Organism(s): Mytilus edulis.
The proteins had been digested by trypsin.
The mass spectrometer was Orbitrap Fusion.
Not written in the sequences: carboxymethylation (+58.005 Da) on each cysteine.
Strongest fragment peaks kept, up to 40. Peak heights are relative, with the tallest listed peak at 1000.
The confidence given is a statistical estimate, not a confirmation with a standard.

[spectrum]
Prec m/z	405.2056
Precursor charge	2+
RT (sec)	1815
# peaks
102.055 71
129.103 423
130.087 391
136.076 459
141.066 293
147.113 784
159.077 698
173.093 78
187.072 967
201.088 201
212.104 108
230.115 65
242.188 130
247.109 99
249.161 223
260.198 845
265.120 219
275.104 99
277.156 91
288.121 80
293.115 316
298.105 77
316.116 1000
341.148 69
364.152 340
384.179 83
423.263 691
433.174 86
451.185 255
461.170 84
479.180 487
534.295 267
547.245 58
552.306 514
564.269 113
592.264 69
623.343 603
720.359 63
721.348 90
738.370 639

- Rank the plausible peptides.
  AN(deam)AEYLK
Confidence in the match: 99%

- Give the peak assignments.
  102.06: immonium E, 129.10: y1-H2O, 130.09: y1-NH3, 136.08: immonium Y, 147.11: y1, 159.08: a2, 173.09: internal AE-CO, 187.07: b2, 201.09: internal AE, 230.12: a3, 242.19: y2-H2O, 249.16: internal YL-CO, 260.20: y2, 265.12: internal EY-CO, 275.10: internal EY-H2O, 277.16: internal YL, 293.12: internal EY, 298.11: internal N(deam)AE-H2O, 316.12: internal N(deam)AE, 364.15: internal AEY, 423.26: y3, 479.18: internal N(deam)AEY, 534.30: y4-H2O, 552.31: y4, 623.34: y5, 720.36: y6-H2O, 721.35: y6-NH3, 738.37: y6